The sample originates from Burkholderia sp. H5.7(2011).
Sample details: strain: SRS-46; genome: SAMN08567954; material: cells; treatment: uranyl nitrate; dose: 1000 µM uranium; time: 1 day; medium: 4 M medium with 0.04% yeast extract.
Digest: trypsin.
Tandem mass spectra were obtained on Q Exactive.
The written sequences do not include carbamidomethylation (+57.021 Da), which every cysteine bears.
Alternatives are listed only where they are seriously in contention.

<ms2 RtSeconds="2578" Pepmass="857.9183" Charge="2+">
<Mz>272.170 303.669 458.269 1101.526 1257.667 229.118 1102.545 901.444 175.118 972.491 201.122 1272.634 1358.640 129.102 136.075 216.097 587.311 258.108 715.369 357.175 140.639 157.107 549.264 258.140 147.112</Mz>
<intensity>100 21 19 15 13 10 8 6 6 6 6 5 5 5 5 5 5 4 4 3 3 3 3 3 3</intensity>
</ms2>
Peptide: VEQSGIEAWQSLDPR
Conf.: 90%
PTMs: none; Molecular formula: C74H115N21O26; Calculated mass: 1713.8322 Da; Mass error: -5.9 ppm; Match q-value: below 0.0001; Observed mass: 1713.822 Da; Residues the ladder does not order: V1-E2, S4-I6, S11-D13
Fragment matches:
157.11 → y1-18
175.12 → y1
201.12 → a2
216.10 → int(QS)
229.12 → b2
258.11 → int(EQ)
272.17 → y2
357.18 → b3
587.31 → y5
715.37 → y6
901.44 → y7
972.49 → y8
1101.53 → y9